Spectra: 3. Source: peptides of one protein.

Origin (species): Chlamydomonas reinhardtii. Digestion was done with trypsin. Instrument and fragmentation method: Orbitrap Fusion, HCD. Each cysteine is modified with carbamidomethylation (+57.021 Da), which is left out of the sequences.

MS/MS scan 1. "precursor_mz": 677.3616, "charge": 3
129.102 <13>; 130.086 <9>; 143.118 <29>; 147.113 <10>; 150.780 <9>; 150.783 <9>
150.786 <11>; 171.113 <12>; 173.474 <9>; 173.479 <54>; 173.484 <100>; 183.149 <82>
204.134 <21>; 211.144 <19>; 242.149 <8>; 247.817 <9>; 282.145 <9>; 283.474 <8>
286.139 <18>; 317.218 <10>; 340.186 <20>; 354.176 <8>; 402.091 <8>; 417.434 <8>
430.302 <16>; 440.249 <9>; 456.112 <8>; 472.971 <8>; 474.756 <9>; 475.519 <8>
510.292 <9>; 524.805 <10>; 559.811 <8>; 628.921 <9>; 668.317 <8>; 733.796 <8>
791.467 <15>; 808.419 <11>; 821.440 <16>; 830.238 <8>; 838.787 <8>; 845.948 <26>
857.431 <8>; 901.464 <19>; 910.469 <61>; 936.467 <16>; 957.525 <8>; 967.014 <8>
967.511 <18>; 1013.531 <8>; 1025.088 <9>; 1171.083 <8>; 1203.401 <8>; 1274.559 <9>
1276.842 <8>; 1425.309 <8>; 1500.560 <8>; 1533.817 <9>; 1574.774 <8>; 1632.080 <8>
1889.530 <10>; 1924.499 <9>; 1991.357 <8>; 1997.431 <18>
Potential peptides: {"PIEGIELDDEKFVDLLGK": "99%"}
Fragment annotation:
129.102 <13> [y1-H2O+]; 130.086 <9> [y1-NH3+]; 143.118 <29> [unknown]; 147.113 <10> [y1+]; 150.780 <9> [unknown]; 150.783 <9> [unknown]
150.786 <11> [unknown]; 171.113 <12> [unknown]; 173.474 <9> [unknown]; 173.479 <54> [unknown]; 173.484 <100> [unknown]; 183.149 <82> [a2+]
204.134 <21> [y2+]; 211.144 <19> [b2+]; 242.149 <8> [unknown]; 247.817 <9> [unknown]; 282.145 <9> [unknown]; 283.474 <8> [unknown]
286.139 <18> [unknown]; 317.218 <10> [y3+]; 340.186 <20> [b3+]; 354.176 <8> [unknown]; 402.091 <8> [unknown]; 417.434 <8> [unknown]
430.302 <16> [y4+]; 440.249 <9> [unknown]; 456.112 <8> [unknown]; 472.971 <8> [unknown]; 474.756 <9> [unknown]; 475.519 <8> [unknown]
510.292 <9> [b5+]; 524.805 <10> [y9++]; 559.811 <8> [unknown]; 628.921 <9> [unknown]; 668.317 <8> [unknown]; 733.796 <8> [unknown]
791.467 <15> [y7+]; 808.419 <11> [unknown]; 821.440 <16> [unknown]; 830.238 <8> [unknown]; 838.787 <8> [unknown]; 845.948 <26> [y15++]
857.431 <8> [b15++]; 901.464 <19> [y16-H2O++]; 910.469 <61> [y16++]; 936.467 <16> [unknown]; 957.525 <8> [unknown]; 967.014 <8> [y17++]
967.511 <18> [y17++ iso1]; 1013.531 <8> [unknown]; 1025.088 <9> [unknown]; 1171.083 <8> [unknown]; 1203.401 <8> [unknown]; 1274.559 <9> [unknown]
1276.842 <8> [unknown]; 1425.309 <8> [unknown]; 1500.560 <8> [unknown]; 1533.817 <9> [unknown]; 1574.774 <8> [unknown]; 1632.080 <8> [unknown]
1889.530 <10> [unknown]; 1924.499 <9> [unknown]; 1991.357 <8> [unknown]; 1997.431 <18> [unknown]

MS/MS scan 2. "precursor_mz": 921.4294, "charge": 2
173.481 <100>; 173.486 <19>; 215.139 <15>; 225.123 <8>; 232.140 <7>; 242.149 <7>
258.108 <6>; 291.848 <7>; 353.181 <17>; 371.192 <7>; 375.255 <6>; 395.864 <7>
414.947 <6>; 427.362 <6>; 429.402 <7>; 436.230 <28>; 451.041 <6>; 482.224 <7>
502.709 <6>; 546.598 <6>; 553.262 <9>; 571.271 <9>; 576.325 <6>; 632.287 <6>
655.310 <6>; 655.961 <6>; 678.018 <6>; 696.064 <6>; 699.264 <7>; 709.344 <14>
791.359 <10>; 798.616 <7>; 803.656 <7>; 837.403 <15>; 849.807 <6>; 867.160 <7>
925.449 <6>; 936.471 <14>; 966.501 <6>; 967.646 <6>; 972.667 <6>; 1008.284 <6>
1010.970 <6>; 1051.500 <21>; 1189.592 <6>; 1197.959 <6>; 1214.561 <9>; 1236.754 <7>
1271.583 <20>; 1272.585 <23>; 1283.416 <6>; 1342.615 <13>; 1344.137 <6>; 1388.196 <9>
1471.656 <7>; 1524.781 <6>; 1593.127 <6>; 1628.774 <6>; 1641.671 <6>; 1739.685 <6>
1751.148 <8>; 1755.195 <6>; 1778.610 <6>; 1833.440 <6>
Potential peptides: {"ELQEAGYDVQCIGFGR": "99%"}
Fragment annotation:
173.481 <100> [unknown]; 173.486 <19> [unknown]; 215.139 <15> [a2+]; 225.123 <8> [b2-H2O+]; 232.140 <7> [y2+]; 242.149 <7> [unknown]
258.108 <6> [int(EAG)]; 291.848 <7> [unknown]; 353.181 <17> [b3-H2O+]; 371.192 <7> [b3+]; 375.255 <6> [unknown]; 395.864 <7> [unknown]
414.947 <6> [unknown]; 427.362 <6> [unknown]; 429.402 <7> [unknown]; 436.230 <28> [y4+]; 451.041 <6> [unknown]; 482.224 <7> [b4-H2O+]
502.709 <6> [unknown]; 546.598 <6> [unknown]; 553.262 <9> [b5-H2O+]; 571.271 <9> [b5+]; 576.325 <6> [unknown]; 632.287 <6> [unknown]
655.310 <6> [unknown]; 655.961 <6> [unknown]; 678.018 <6> [unknown]; 696.064 <6> [unknown]; 699.264 <7> [unknown]; 709.344 <14> [y6+]
791.359 <10> [b7+]; 798.616 <7> [unknown]; 803.656 <7> [unknown]; 837.403 <15> [y7+]; 849.807 <6> [unknown]; 867.160 <7> [unknown]
925.449 <6> [unknown]; 936.471 <14> [y8+]; 966.501 <6> [unknown]; 967.646 <6> [unknown]; 972.667 <6> [unknown]; 1008.284 <6> [unknown]
1010.970 <6> [unknown]; 1051.500 <21> [y9+]; 1189.592 <6> [unknown]; 1197.959 <6> [unknown]; 1214.561 <9> [y10+]; 1236.754 <7> [unknown]
1271.583 <20> [y11+]; 1272.585 <23> [y11+ iso1]; 1283.416 <6> [unknown]; 1342.615 <13> [y12+]; 1344.137 <6> [unknown]; 1388.196 <9> [unknown]
1471.656 <7> [y13+]; 1524.781 <6> [unknown]; 1593.127 <6> [unknown]; 1628.774 <6> [unknown]; 1641.671 <6> [unknown]; 1739.685 <6> [unknown]
1751.148 <8> [unknown]; 1755.195 <6> [unknown]; 1778.610 <6> [unknown]; 1833.440 <6> [unknown]

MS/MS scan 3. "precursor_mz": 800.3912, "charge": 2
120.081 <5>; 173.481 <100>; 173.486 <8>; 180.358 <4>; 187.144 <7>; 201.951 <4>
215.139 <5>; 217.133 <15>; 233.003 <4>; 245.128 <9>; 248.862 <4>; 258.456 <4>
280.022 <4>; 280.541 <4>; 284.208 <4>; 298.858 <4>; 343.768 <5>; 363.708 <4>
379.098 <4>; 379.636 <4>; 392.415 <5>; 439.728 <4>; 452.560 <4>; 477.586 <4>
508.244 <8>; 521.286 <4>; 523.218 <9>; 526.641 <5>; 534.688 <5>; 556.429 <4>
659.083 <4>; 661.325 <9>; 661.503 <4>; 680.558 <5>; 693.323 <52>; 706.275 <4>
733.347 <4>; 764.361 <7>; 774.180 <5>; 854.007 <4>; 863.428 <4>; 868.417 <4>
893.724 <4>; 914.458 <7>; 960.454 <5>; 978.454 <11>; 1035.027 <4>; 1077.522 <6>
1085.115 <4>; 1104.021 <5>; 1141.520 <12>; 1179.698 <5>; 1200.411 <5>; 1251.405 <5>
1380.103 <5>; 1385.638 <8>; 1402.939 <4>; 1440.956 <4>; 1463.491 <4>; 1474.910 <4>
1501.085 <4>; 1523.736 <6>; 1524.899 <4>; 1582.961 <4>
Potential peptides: {"ITPFYDVQQVM[+15.9949]DK": "99%"}
Fragment annotation:
120.081 <5> [imm F]; 173.481 <100> [unknown]; 173.486 <8> [unknown]; 180.358 <4> [unknown]; 187.144 <7> [a2+]; 201.951 <4> [unknown]
215.139 <5> [b2+]; 217.133 <15> [unknown]; 233.003 <4> [unknown]; 245.128 <9> [unknown]; 248.862 <4> [unknown]; 258.456 <4> [unknown]
280.022 <4> [unknown]; 280.541 <4> [unknown]; 284.208 <4> [unknown]; 298.858 <4> [unknown]; 343.768 <5> [unknown]; 363.708 <4> [unknown]
379.098 <4> [unknown]; 379.636 <4> [unknown]; 392.415 <5> [unknown]; 439.728 <4> [unknown]; 452.560 <4> [unknown]; 477.586 <4> [unknown]
508.244 <8> [y4+]; 521.286 <4> [unknown]; 523.218 <9> [int(PFYD)]; 526.641 <5> [unknown]; 534.688 <5> [unknown]; 556.429 <4> [unknown]
659.083 <4> [unknown]; 661.325 <9> [y11-CH4SO++]; 661.503 <4> [unknown]; 680.558 <5> [unknown]; 693.323 <52> [y11++]; 706.275 <4> [unknown]
733.347 <4> [unknown]; 764.361 <7> [y6+]; 774.180 <5> [unknown]; 854.007 <4> [unknown]; 863.428 <4> [y7+]; 868.417 <4> [unknown]
893.724 <4> [unknown]; 914.458 <7> [y8-CH4SO+]; 960.454 <5> [unknown]; 978.454 <11> [y8+]; 1035.027 <4> [unknown]; 1077.522 <6> [y9-CH4SO+]
1085.115 <4> [unknown]; 1104.021 <5> [unknown]; 1141.520 <12> [y9+]; 1179.698 <5> [unknown]; 1200.411 <5> [unknown]; 1251.405 <5> [unknown]
1380.103 <5> [unknown]; 1385.638 <8> [y11+]; 1402.939 <4> [unknown]; 1440.956 <4> [unknown]; 1463.491 <4> [unknown]; 1474.910 <4> [unknown]
1501.085 <4> [unknown]; 1523.736 <6> [unknown]; 1524.899 <4> [unknown]; 1582.961 <4> [unknown]

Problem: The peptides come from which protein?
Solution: Peptidase M20 dimerisation domain-containing protein (CHLRE_02g105500v5, A8I459).

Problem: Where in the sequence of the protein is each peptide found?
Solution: PIEGIELDDEKFVDLLGK (2-19), ITPFYDVQQVMDK (289-301), ELQEAGYDVQCIGFGR (389-404).

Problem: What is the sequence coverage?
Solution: 11% (47 of 437 residues).